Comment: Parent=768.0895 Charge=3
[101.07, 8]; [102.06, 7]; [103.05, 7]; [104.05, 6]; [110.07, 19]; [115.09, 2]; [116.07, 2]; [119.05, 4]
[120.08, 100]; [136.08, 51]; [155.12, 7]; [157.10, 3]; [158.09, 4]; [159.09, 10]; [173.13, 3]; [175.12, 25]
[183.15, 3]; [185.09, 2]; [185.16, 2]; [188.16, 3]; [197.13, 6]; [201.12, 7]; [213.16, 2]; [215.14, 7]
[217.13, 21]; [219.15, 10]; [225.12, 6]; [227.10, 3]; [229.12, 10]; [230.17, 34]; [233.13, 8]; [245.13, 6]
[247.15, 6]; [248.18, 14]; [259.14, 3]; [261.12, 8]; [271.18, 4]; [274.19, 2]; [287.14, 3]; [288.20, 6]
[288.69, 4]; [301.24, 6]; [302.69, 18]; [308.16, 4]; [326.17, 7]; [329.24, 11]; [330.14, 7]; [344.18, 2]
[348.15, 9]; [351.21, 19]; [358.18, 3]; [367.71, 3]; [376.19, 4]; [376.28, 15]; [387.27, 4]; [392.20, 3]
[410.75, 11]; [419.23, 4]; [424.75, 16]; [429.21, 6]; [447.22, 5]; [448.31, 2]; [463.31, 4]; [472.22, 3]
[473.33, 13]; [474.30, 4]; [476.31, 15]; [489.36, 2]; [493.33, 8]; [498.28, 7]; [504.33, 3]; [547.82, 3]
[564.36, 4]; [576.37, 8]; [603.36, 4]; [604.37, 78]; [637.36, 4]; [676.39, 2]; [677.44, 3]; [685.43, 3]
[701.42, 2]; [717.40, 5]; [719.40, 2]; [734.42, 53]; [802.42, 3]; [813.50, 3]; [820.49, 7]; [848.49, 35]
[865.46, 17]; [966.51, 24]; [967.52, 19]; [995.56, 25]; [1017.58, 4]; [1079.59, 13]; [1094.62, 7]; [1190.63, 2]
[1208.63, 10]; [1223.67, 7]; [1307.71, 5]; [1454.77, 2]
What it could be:
1. (tmt)-VFQPFFVELTMPYSVIR: 99%
Mods: a TMT 6/10/11-plex tag on the N-terminus | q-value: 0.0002 | Taxon: Bos taurus | Order not fixed by the main ion series: none
Ion assignments:
y1 175.12
y2 288.20
y3 387.27
y4 474.30
y5 637.36
y6 734.42
y6(2+) 367.71
y7 865.46
y8 966.51
y9 1079.59
y10 1208.63
y11 1307.71
y12 1454.77
b1 329.24
b2 476.31
b3 604.37
b4 701.42
b5 848.49
b6 995.56
b7 1094.62
b8 1223.67
y1-NH3 158.09
y2-NH3 271.18
y6-NH3 717.40
y10-H2O 1190.63
a1 301.24
a2 448.31
a3 576.37
a5 820.49
internal-VI-CO 185.16
internal-LT-H2O 197.13
internal-VE-CO 201.12
internal-VI 213.16
internal-LT 215.14
internal-PF-CO 217.13
internal-FV-CO 219.15
internal-VE 229.12
internal-PY-CO 233.13
internal-PF 245.13
internal-FV 247.15
internal-PY 261.12
internal-ELT-H2O 326.17
internal-PYS-H2O 330.14
internal-ELT 344.18
internal-PYS 348.15
internal-PYSV 447.22
Q immonium 101.07
E immonium 102.06
M immonium 104.05
F immonium 120.08
Y immonium 136.08
whole tag 230.17

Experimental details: Derived from Bos taurus. Naturally occurring bovine mastitis was studied by quantifying milk and serum proteome changes in healthy cows, cows with subclinical mastitis and cows with clinical mastitis. Samples from individual cows were TMT sixplex labelled together with a pooled internal standard and analysed by shotgun LC-MS/MS; these runs are the serum sets. The sample: material: serum. Digestion of the proteins employed trypsin. Instrument used: Q Exactive.